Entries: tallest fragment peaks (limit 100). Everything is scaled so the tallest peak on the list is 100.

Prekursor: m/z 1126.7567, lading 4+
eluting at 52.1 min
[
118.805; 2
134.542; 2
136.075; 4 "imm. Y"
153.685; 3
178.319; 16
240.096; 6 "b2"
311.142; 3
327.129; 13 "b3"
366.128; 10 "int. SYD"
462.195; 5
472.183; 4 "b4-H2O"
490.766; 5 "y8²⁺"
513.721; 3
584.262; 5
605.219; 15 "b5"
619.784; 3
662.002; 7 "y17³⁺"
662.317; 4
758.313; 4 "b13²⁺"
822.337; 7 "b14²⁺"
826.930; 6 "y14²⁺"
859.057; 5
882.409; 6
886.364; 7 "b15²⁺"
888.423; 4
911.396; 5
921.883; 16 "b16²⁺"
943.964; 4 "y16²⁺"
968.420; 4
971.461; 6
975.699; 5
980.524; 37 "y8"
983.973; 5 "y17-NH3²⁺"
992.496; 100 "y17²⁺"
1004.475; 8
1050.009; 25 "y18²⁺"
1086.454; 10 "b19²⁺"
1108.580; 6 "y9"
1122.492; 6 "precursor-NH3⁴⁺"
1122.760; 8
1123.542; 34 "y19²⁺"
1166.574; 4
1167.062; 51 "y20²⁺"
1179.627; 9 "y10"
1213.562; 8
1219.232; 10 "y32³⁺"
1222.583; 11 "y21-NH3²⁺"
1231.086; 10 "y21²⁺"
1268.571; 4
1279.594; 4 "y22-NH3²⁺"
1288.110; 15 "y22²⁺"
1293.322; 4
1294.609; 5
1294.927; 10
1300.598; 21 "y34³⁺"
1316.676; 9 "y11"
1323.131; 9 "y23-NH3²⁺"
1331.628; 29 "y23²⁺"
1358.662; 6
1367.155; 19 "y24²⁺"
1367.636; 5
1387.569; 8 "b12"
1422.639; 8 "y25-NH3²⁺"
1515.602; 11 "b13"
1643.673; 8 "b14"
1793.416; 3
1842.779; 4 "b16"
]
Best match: (-17.03)-QQSYDPFGTHDQQQQASNQSFDPYAAQHHAQPPQQQVQR
Est. probability: 99%
Formula: C193H275N61O66; Theoretical neutral mass: 4503.0038 Da; Mass error: -1.3 ppm; Cleavages seen: 21 of 38; Protein match: Protein transport protein sec16 (FGENESH: predicted gene_6.397, A0A0K3CCZ0); Position in protein: 390-428; Organism: Rhodotorula toruloides; Observed mass: 4502.998 Da

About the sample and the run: Species listed for the study: Yarrowia lipolytica and Rhodotorula toruloides. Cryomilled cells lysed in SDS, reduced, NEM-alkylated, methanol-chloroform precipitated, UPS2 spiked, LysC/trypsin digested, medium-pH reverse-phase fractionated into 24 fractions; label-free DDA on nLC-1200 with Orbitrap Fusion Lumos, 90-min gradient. Experimental condition: strain: IFO0880; material: cells; method: label-free data-dependent acquisition, Orbitrap Fusion Lumos. The digesting enzyme was trypsin. The fragmentation method was HCD.